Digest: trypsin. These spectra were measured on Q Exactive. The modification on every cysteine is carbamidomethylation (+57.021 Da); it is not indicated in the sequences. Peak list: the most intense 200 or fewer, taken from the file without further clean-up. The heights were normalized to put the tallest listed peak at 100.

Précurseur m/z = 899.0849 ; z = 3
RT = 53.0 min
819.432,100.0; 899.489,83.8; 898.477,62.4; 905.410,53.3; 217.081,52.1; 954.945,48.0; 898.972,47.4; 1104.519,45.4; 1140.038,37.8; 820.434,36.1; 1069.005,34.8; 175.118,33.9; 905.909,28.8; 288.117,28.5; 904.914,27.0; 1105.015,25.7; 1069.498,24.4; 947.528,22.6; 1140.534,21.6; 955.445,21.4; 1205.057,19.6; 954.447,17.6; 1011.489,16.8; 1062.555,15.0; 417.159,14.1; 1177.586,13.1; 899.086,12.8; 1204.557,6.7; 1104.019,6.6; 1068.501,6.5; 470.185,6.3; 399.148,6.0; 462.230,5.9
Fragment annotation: 175.118: y1 +R | 462.230: y4 +TGE | 819.432: y7 +PFL | 947.528: y8 +K | 1062.555: y9 +D | 1177.586: y10 +N[Deamidated] | 905.410: y16++ | 954.945: y17++ +V | 1011.489: y18++ +L | 1069.005: y19++ +D | 1104.519: y20++ +A | 1140.038: y21++ +A | 1204.557: y22++ +E | 217.081: b2 +TD | 288.117: b3 +A | 417.159: b4 +E | 399.148: b4-H2O | 470.185: b5-H2O | 820.434: y7 M+1 | 905.909: y16++ M+1 | 955.445: y17++ M+1 | 1069.498: y19++ M+1 | 1105.015: y20++ M+1 | 1140.534: y21++ M+1
Shortlist:
  TDAEAADLVTSDVDDN[Deamidated]DKPFLTGER: 98%
Mods: deamidation on N16; Chemical formula: C112H175N29O48; Theoretical neutral mass: 2694.2144 Da; Error: +6.8 ppm; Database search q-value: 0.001; Order not shown by the fragments: T1-D2, T10-D15, P19-L21, T22-E24